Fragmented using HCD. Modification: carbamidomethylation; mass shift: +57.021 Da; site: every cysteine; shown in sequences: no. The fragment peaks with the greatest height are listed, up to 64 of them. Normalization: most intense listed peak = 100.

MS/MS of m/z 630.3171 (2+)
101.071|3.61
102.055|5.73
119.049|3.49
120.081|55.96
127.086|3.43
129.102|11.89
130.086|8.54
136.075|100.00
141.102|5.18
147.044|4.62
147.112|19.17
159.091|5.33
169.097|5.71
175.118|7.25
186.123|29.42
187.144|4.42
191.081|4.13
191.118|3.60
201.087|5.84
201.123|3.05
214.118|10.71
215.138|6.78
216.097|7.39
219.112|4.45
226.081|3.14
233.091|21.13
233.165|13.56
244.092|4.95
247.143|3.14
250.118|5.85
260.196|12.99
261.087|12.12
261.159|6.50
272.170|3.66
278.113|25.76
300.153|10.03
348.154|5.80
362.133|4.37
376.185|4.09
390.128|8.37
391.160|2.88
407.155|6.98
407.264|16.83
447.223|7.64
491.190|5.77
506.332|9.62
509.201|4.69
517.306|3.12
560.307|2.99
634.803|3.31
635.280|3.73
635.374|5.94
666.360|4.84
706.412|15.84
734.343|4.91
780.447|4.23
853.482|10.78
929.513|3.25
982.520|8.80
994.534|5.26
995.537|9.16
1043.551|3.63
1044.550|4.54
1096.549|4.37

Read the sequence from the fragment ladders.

The precursor appears at m/z 630.3171 with charge 2+; its neutral mass is 1258.620 Da.

The y series is read from the C-terminus and starts from water plus a proton (19.018):
y1 147.112: +128.094 = K
y2 260.196: +113.084 = L/I
y3 407.264: +147.068 = F
y4 506.332: +99.068 = V
y5 635.374: +129.042 = E
y6 706.412: +71.038 = A
y7 853.482: +147.070 = F
y8 982.520: +129.038 = E
Step from the last y ion to MH+: 277.11 = a gap that fits N + Y (order open)

b series, read from the N-terminus, starting from a proton (1.007):
b2 278.113: +277.106 = a gap that fits N + Y (order open)
b3 407.155: +129.042 = E

Reading, N- to C-terminus: [277.106]EFAEVFLK (unresolved stretches are given as masses). Any L could be I.

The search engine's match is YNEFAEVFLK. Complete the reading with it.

- YN: calculated 277.106, observed 277.106
The peptide's calculated mass is 1258.623 Da.

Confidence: very strong, 99%
Fragment annotation:
- 136.075: immonium Y
- 120.081: immonium F
- 278.113: b2
- 147.112: y1
- 407.264: y3
- 706.412: y6
- 233.165: FL-28 internal
- 260.196: y2
- 261.087: b2-17
- 129.102: y1-18
- 853.482: y7
- 300.153: AEV internal
- 506.332: y4
- 982.520: y8
- 130.086: y1-17
- 390.128: b3-17
- 447.223: FAEV internal
- 216.097: NE-28 internal
- 407.155: b3
- 261.159: FL internal
- 635.374: y5
- 250.118: a2
- 201.087: AE internal
- 348.154: EFA internal
- 102.055: immonium E
- 244.092: NE internal
- 219.112: FA internal
- 376.185: EVF internal
- 191.118: FA-28 internal
- 226.081: NE-18 internal
- 247.143: VF internal
- 391.160: NEF internal